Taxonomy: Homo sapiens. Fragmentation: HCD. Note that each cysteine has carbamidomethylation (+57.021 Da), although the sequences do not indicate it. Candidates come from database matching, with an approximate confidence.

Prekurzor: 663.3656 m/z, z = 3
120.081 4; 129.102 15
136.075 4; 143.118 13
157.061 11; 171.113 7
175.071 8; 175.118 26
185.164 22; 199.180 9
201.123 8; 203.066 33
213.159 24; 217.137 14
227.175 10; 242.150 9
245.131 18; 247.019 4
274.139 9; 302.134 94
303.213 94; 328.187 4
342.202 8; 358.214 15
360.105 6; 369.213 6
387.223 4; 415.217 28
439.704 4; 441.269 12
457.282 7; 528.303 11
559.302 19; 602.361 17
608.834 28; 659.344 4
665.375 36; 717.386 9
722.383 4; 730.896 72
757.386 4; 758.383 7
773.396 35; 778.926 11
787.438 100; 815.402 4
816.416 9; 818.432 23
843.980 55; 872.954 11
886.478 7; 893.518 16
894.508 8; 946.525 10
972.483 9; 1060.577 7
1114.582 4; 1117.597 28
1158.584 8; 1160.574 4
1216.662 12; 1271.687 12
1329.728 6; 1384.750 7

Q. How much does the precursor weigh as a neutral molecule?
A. Neutral mass: 1987.075 Da; formula: (m/z − 1.00728) × 3.

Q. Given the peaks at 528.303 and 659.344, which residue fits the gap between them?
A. The two peaks differ by 131.041; this matches methionine (M), residue mass 131.040.

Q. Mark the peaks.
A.
m/z 175.07: a2
m/z 175.12: y1
m/z 185.16: int VI-28
m/z 199.18: int II-28
m/z 203.07: b2
m/z 213.16: int VI
m/z 217.14: int IM-28
m/z 227.18: int II
m/z 245.13: int IM
m/z 274.14: a3
m/z 302.13: b3
m/z 303.21: y2
m/z 328.19: int DVI
m/z 358.21: int IIM
m/z 387.22: a4
m/z 415.22: b4
m/z 441.27: int DVII
m/z 457.28: int VIIM
m/z 528.30: b5
m/z 559.30: y10^2
m/z 602.36: y5
m/z 608.83: y11^2
m/z 659.34: b6
m/z 665.38: y12^2
m/z 717.39: y6
m/z 722.38: y13-17^2
m/z 730.90: y13^2
m/z 778.93: y14-17^2
m/z 787.44: y14^2
m/z 818.43: y7
m/z 843.98: y15^2
m/z 893.52: y16^2
m/z 946.53: y8
m/z 1060.58: y9
m/z 1117.60: y10
m/z 1216.66: y11
m/z 1271.69: b12
m/z 1329.73: y12

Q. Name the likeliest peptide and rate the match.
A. SDVIIMLVGNKTDLADKR
Confidence in the match: high, 99%

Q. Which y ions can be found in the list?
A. y1, y2, y5, y6, y7, y8, y9, y10, y11, y12, y13, y14, y15 and y16.

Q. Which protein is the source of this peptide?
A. Ras-related protein Rab-6A (RAB6A, P20340), residues 117 to 134; number of other genes with the same peptide: 1.

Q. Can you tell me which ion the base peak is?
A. m/z: 787.438 | Ion: y14^2 | Description: the last 14 residues (IMLVGNKTDLADKR), charge 2+

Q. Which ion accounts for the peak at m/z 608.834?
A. The ion observed at m/z 608.834 is y11^2. It represents the last 11 residues (VGNKTDLADKR), charge 2+.